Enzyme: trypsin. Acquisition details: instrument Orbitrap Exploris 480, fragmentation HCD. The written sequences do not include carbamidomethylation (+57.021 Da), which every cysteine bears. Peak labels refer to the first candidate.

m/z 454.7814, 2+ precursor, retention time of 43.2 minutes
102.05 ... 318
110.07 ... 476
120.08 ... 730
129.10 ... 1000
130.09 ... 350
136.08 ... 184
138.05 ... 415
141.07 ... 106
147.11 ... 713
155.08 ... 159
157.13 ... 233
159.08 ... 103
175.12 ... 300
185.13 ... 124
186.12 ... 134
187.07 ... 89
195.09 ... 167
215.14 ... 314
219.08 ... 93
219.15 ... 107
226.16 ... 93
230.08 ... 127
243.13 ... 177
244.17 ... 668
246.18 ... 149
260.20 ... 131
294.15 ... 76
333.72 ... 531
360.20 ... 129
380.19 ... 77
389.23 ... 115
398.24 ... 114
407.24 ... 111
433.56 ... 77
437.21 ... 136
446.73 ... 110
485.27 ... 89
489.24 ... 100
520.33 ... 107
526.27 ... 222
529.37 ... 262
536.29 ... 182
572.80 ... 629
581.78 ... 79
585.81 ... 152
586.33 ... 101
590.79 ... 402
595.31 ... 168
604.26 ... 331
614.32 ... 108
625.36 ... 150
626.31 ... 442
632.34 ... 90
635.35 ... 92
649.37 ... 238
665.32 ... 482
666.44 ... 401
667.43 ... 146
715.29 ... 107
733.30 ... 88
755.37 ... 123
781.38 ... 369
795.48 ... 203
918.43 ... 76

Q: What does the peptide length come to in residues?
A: The peptide has 8 residues.

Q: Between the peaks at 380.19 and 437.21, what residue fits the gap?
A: The difference is 57.02, which corresponds to glycine (G), residue mass 57.02.

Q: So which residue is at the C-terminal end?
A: It is lysine (K).

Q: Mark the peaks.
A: 147.11 [y1 +K]; 260.20 [y2 +L]; 529.37 [y5 +GVI]; 333.72 [y6^2 +H]; 795.48 [y7 +E]; 398.24 [y7^2]; 243.13 [b2 +IE]; 380.19 [b3 +H]; 437.21 [b4 +G]; 649.37 [b6 +VI]; 129.10 [y1-H2O]; 130.09 [y1-NH3]; 389.23 [y7-H2O^2]; 215.14 [a2]; 294.15 [internal HGV]; 407.24 [internal HGVI]; 102.05 [imm(E)]; 110.07 [imm(H)]

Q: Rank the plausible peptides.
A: IEHGVILK (confident)
Likely interfering peptide: KLDQFEDENAR (3+), giving 175.12 [y1]; 360.20 [y3]; 485.27 [b4]; 604.26 [y5]; 632.34 [b5]